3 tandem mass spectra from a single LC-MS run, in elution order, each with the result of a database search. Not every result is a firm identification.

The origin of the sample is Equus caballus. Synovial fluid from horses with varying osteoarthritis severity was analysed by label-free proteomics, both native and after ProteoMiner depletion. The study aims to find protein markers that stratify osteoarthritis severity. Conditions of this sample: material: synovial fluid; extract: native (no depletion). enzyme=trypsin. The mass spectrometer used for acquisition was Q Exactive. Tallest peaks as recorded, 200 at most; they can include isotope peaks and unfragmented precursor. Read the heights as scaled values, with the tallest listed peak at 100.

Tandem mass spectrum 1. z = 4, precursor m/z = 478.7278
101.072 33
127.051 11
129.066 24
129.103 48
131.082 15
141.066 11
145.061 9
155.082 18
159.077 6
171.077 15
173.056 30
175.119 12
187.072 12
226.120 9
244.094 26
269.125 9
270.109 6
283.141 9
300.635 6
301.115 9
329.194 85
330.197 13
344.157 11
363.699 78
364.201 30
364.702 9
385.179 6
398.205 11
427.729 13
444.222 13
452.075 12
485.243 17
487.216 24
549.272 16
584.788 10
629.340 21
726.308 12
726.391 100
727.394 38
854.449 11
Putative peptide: GDKGEP[Oxidation]GSAGADGAPGKDGPR [75%]; alternatively something else [25%]
Assigned peaks: 175.119 y1, 329.194 y3, 444.222 y4, 629.340 y6, 726.391 y7, 363.699 y7^2, 854.449 y9, 427.729 y9^2, 485.243 y10^2, 549.272 y12^2, 584.788 y13^2, 173.056 b2, 487.216 b5, 300.635 b6^2, 283.141 b3-H2O, 171.077 b4-NH3^2, 726.308 b8-H2O, 145.061 a2, 101.072 int(AG-CO), 129.066 int(AG), 131.082 int(SA-CO), 141.066 int(SA-H2O), 155.082 int(PG), 159.077 int(SA), 187.072 int(GE), 226.120 int(GAP), 244.094 int(GAD), 270.109 int(DGP), 301.115 int(GADG), 398.205 int(PGKD), 330.197 y3 M+1, 364.201 y7^2 M+1, 364.702 y7^2 M+2, 727.394 y7 M+1

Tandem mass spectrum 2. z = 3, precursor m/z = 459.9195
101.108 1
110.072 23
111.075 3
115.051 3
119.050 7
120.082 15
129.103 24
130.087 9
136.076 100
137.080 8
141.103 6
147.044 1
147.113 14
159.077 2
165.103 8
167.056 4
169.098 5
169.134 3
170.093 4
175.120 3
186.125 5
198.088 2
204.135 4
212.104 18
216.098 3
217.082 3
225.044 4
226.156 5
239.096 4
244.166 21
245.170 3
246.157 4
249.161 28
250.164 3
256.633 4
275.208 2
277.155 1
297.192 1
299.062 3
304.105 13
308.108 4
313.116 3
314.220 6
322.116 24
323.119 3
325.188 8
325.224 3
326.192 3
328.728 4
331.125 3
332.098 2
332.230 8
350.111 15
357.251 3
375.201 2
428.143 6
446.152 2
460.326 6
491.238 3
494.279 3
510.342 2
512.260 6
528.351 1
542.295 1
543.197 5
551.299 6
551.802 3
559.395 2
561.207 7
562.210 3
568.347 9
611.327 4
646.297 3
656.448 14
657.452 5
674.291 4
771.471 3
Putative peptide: YLGGTDDPVKK[Carbamidomethyl]K [70%]; alternatively YLGGTDDPVK[Carbamidomethyl]KK [5%]; alternatively something else [25%]
The doubt is over which residue is modified.
Assigned peaks for the first candidate: 147.113 y1, 332.230 y2, 559.395 y4, 656.448 y5, 328.728 y5^2, 771.471 y6, 494.279 y8^2, 551.299 y10^2, 277.155 b2, 129.103 y1-H2O, 130.087 y1-NH3, 314.220 y2-H2O, 542.295 y10-H2O^2, 249.161 a2, 198.088 int(GGT-H2O), 216.098 int(GGT), 325.224 int(PVK), 331.125 int(GGTD), 510.342 int(PVKK[Carbamidomethyl]), 101.108 Imm-K, 136.076 Imm-Y, 137.080 Imm-Y M+1, 250.164 a2 M+1, 551.802 y10^2 M+1, 657.452 y5 M+1

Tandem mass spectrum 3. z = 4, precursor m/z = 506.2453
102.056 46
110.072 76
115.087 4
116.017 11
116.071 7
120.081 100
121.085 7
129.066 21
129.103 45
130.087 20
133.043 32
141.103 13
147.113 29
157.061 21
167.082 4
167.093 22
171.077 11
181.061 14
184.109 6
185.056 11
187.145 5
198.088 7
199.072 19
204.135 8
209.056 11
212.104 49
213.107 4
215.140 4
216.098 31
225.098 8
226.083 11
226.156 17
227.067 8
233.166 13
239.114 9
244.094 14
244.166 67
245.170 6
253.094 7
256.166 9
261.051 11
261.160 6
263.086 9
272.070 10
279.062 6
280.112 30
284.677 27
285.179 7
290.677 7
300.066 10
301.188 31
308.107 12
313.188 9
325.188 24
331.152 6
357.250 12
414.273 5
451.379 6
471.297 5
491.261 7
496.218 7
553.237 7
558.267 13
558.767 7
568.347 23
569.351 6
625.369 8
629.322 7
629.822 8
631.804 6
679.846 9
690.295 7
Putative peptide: NEC[Carbamidomethyl]FLTHKDDH[Carbamidomethyl]PNLPK [25%]; alternatively NEC[Carbamidomethyl]FLTH[Carbamidomethyl]KDDHPNLPK [25%]; alternatively NEC[Carbamidomethyl]FLTHK[Carbamidomethyl]DDHPNLPK [10%]; alternatively NEC[Carbamidomethyl]FLTHKDD[Carbamidomethyl]HPNLPK [5%]; alternatively something else [35%]
The doubt is over which residue is modified.
Assigned peaks for the first candidate: 147.113 y1, 244.166 y2, 357.250 y3, 471.297 y4, 568.347 y5, 284.677 y5^2, 629.322 y10^2, 679.846 y11^2, 491.261 y12^3, 244.094 b2, 129.103 y1-H2O, 130.087 y1-NH3, 226.156 y2-H2O, 226.083 b2-H2O, 227.067 b2-NH3, 216.098 a2, 325.188 int(PNL), 496.218 int(HKDD), 553.237 int(KDDH[Carbamidomethyl]), 102.056 Imm-E, 110.072 Imm-H, 120.081 Imm-F, 133.043 Imm-C(cam), 121.085 Imm-F M+1, 245.170 y2 M+1, 285.179 y5^2 M+1, 569.351 y5 M+1, 629.822 y10^2 M+1